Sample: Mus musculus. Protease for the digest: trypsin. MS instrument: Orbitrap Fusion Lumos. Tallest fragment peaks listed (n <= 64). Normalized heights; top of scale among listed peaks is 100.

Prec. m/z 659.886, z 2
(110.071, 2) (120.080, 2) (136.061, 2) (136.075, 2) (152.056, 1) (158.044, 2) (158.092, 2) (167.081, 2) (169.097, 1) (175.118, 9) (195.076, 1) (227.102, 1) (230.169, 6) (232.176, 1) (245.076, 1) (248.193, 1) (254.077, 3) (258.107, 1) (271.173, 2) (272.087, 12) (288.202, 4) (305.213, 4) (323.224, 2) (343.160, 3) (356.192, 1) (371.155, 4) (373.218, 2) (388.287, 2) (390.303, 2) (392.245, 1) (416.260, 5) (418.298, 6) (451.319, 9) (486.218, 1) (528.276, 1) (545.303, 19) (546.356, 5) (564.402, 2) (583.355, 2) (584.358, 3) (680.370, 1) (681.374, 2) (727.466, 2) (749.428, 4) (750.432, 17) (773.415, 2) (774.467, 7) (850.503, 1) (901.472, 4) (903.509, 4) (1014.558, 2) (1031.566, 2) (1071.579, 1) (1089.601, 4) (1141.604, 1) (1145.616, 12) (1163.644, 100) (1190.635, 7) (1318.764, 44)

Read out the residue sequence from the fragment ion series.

The precursor m/z of 659.886 at charge 2+ translates to a neutral mass of 1317.757 Da.

In the y series, reading runs from the C-terminus and begins at water plus a proton (19.018):
y1 175.118: +156.100 = R
y2 288.202: +113.084 = L/I
y3 416.260: +128.058 = Q
y4 545.303: +129.043 = E
y6 773.415: +228.112 = possibly D + L/I, or E + V, or M + P
y7 901.472: +128.057 = Q
MH+ minus the last y ion: 417.29 = L/I with the terminal +304.21

b fragments, read from the N-terminus, starting with one proton (1.007):
b1 418.298: +417.291 = L/I with the terminal +304.21
b2 546.356: +128.058 = Q
b4 774.467: +228.111 = possibly D + L/I, or E + V, or M + P
b5 903.509: +129.042 = E
b6 1031.566: +128.057 = Q
Whole peptide (MH+, less water) minus the last b ion: 269.19 = possibly L/I + R

The steps fix (+304.21)-LQ(228.111 Da)EQLR, where a mass stands for residues that they leave open. Mass does not tell L from I, so L stands for either.

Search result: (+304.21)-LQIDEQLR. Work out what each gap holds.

228.111: ID, 228.111 by calculation
Peptide mass: 1317.758 Da (calculated).

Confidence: confident
Ions assigned: y1 = 175.118, y2 = 288.202, y3 = 416.260, y4 = 545.303, y6 = 773.415, y7 = 901.472, b1 = 418.298, b2 = 546.356, b4 = 774.467, b5 = 903.509, b6 = 1031.566, y1-NH3 = 158.092, y2-NH3 = 271.173, y4-NH3 = 528.276, a1 = 390.303, parent = 1318.764, int(QIDE) = 486.218, cleaved tag = 305.213